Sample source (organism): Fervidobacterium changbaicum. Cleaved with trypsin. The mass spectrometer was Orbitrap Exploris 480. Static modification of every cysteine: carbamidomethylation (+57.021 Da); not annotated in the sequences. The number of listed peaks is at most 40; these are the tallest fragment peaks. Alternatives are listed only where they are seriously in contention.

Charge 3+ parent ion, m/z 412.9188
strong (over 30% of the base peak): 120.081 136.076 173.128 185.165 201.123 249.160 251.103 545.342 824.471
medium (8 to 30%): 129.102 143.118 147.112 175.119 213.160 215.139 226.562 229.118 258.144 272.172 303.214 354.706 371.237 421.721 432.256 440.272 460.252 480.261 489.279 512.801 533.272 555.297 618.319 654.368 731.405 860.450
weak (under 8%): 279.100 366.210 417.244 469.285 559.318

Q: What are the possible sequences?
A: LVSLGLVDHKR
Posterior probability: 0.99
Could also be: -

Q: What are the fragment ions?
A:
- y1, 175.119
- y2, 303.214
- y3, 440.272
- y4, 555.297
- y5, 654.368
- y7, 824.471
- y8²⁺, 469.285
- y9²⁺, 512.801
- b2, 213.160
- a2, 185.165
- int. SLG, 258.144

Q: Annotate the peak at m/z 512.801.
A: What appears at m/z 512.801 is y9²⁺, namely the last 9 residues (SLGLVDHKR), charge 2+.

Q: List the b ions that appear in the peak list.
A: b2.

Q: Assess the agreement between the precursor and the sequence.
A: The calculated m/z equals 412.9189; accordingly, the error equals -0.4 ppm.

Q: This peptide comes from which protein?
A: Metal-dependent transcriptional regulator (CBS1_00835, A0ABX5QQ90), residues 60 to 70.